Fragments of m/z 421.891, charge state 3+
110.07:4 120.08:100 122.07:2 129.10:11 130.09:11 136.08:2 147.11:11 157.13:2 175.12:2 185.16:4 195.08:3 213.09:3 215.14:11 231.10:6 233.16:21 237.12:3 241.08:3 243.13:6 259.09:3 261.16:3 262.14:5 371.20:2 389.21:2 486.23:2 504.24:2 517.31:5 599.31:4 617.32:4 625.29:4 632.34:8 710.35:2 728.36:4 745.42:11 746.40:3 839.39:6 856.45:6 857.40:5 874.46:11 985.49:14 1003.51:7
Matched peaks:
120.08: imm F
129.10: y1-H2O+
130.09: y1-NH3+
147.11: y1+
215.14: internal-LE-CO
231.10: internal-EE-CO
233.16: a2+
241.08: internal-EE-H2O
243.13: internal-LE
259.09: internal-EE
261.16: b2+
262.14: y2+
371.20: internal-DRV
486.23: internal-DRVD
517.31: y4+
632.34: precursor++
745.42: y6+
856.45: y7-H2O+
874.46: y7+
985.49: b8-NH3+
1003.51: y8+
First choice: FLEELDRVDK
Est. probability: 0.99
Mods: none
Calculated monoisotopic mass: 1262.6507 Da
Explained intensity: 81%
Bond coverage: 6 of 9
Neutral mass: 1262.651 Da
Order taken from the database: F1-L2, L5-D6, R7-V8

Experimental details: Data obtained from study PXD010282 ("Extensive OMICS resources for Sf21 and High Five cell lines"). The study's record names Spodoptera frugiperda and Trichoplusia ni. Conditions of this sample: strain: Sf21; material: cells; extract: tryptic peptides, high pH reversed-phase prefractionated; method: MaxQuant Andromeda peak list, HCD FTMS. The proteins were cleaved with trypsin. Note that fragments of known charge are reported as if singly charged.